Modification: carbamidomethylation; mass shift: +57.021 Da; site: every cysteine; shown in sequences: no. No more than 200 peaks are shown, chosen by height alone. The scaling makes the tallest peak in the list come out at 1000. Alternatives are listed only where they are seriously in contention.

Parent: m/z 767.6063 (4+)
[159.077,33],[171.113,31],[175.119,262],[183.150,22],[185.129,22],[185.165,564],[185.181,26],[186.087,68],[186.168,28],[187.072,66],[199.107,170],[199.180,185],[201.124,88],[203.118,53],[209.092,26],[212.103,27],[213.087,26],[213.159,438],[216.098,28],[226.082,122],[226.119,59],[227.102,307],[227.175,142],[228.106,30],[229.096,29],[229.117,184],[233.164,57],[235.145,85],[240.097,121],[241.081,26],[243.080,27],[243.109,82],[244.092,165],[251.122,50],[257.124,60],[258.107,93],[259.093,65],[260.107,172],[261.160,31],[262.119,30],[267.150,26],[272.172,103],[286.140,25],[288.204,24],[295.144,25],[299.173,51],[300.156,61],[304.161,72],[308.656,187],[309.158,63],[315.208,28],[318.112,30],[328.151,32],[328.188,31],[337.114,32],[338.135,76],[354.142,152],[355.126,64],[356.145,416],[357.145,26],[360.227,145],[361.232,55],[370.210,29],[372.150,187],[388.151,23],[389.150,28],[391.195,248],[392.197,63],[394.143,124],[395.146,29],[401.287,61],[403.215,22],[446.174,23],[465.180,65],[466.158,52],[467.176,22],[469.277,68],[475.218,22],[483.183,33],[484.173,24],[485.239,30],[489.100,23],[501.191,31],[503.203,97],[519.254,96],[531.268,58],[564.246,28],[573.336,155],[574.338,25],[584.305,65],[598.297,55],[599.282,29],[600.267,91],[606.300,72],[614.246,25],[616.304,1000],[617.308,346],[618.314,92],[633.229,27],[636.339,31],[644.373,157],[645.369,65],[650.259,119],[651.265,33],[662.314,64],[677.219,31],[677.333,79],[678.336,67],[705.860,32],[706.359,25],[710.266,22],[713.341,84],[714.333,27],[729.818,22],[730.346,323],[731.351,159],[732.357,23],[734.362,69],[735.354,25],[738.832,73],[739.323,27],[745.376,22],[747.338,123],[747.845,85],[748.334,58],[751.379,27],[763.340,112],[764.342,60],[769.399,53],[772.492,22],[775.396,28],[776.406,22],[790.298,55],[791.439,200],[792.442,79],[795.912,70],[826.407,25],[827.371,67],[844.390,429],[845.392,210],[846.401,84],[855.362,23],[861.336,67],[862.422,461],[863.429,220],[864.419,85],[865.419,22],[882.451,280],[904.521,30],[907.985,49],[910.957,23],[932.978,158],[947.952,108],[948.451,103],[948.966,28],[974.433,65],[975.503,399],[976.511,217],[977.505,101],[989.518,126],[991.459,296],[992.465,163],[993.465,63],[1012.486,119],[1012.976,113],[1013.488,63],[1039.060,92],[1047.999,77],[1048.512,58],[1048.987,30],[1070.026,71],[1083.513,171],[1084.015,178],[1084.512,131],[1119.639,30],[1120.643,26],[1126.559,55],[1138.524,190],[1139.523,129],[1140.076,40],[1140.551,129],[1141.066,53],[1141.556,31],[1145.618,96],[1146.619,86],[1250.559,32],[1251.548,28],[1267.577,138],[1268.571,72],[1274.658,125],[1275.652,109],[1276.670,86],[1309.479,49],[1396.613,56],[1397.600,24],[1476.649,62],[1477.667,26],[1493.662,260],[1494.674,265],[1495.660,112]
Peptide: VIFMDAGQIVEQNEPEEFFNNPQSER, probability 0.99
Elemental formula: C134H199N35O46S
Theoretical neutral mass: 3066.4029 Da
Precursor mass error: -2.2 ppm
Cleavages seen: 19 of 25
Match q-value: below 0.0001
Stretches of unproven order: V1-I2, M4-D5, V10-E14
Peaks accounted for: y1 at 175.119, y2 at 304.161, y3 at 391.195, y4 at 519.254, y5 at 616.304, y5²⁺ at 308.656, y6 at 730.346, y7 at 844.390, y8 at 991.459, y9 at 1138.524, y10 at 1267.577, y11 at 1396.613, y12 at 1493.662, y12²⁺ at 747.338, b2 at 213.159, b3 at 360.227, b5 at 606.300, b6 at 677.333, b7 at 734.362, b8 at 862.422, b9 at 975.503, y4-H2O²⁺ at 251.122, y5-H2O at 598.297, y5-NH3 at 599.282, y7-NH3 at 827.371, y8-NH3 at 974.433, y10-NH3 at 1250.559, y12-NH3 at 1476.649, y12-NH3²⁺ at 738.832, a2 at 185.165, a7 at 706.359, prec-NH3⁴⁺ at 763.340, internal DA-CO at 159.077, internal GQ at 186.087, internal DA at 187.072, internal EP-CO at 199.107, internal VE-CO at 201.124, internal EP-H2O at 209.092, internal NP at 212.103, internal QS at 216.098, internal NE-H2O at 226.082, internal PQ at 226.119, internal EP at 227.102, internal VE at 229.117, internal IF-CO at 233.164, internal EQ-H2O at 240.097, internal EE-H2O at 241.081, internal QN at 243.109, internal NE at 244.092, internal AGQ at 257.124, internal EQ at 258.107, internal EE at 259.093, internal IF at 261.160, internal FN at 262.119, internal FF-CO at 267.150, internal FF at 295.144, internal GQI at 299.173, internal MDA at 318.112, internal EPE-H2O at 338.135, internal EQN-H2O at 354.142, internal EPE at 356.145, internal AGQI at 370.210, internal EQN at 372.150, internal IFM at 392.197, internal FMD at 394.143, internal FMDA at 465.180, internal EQNE at 501.191, a2 isotope at 186.168, internal EP isotope at 228.106, y5²⁺ isotope at 309.158, internal EPE isotope at 357.145, b3 isotope at 361.232, internal FMD isotope at 395.146, y5 isotope at 617.308, y5 2nd isotope at 618.314, b6 isotope at 678.336, y6 isotope at 731.351, y6 2nd isotope at 732.357, y12²⁺ isotope at 747.845, y7 isotope at 845.392, y7 2nd isotope at 846.401, b8 isotope at 863.429, b9 isotope at 976.511, b9 2nd isotope at 977.505, y8 isotope at 992.465, y8 2nd isotope at 993.465, y9 isotope at 1139.523, y10 isotope at 1268.571, y12 isotope at 1494.674
Another precursor seems to contribute: MQEGILSLMQMPR (2+), giving b2 at 260.107, y2 at 272.172, b3 at 389.150, y3 at 403.215, y4 at 531.268, y5 at 662.314, y6 at 775.396, y10 at 1145.618, y11 at 1274.658

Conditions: Species listed for the study: Alteromonas macleodii and Ruegeria pomeroyi DSS-3. Digestion: trypsin. Instrument used: Orbitrap Fusion.